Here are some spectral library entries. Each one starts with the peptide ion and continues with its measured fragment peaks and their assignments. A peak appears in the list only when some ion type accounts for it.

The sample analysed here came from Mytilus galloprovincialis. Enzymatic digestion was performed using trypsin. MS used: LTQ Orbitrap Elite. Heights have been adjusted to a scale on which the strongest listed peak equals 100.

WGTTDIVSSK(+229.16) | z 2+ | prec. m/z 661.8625
159.09 62 W immonium
230.17 100 cleaved tag
244.11 16 b2
345.16 7 b3
376.28 38 y1
463.31 24 y2
550.34 76 y3
649.41 54 y4
762.49 13 y5
877.53 7 y6
Assignment confidence: 0.99

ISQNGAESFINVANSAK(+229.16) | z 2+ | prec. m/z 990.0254
101.07 30 Q immonium
120.08 13 F immonium
172.07 13 NG internal
198.09 11 SQ-H2O internal
214.12 10 NV internal
216.10 31 SQ internal
228.13 11 IN internal
230.17 73 cleaved tag
243.11 29 QN internal
311.17 14 b3-H2O
330.14 12 SQN internal
372.15 11 NGAE internal
376.28 64 y1
387.16 12 SQNG internal
447.31 45 y2
534.35 59 y3
648.39 67 y4
719.43 100 y5
818.49 37 y6
915.51 12 y7-NH3
932.53 71 y7
1045.62 29 y8
1279.71 16 y10
Assignment confidence: 0.99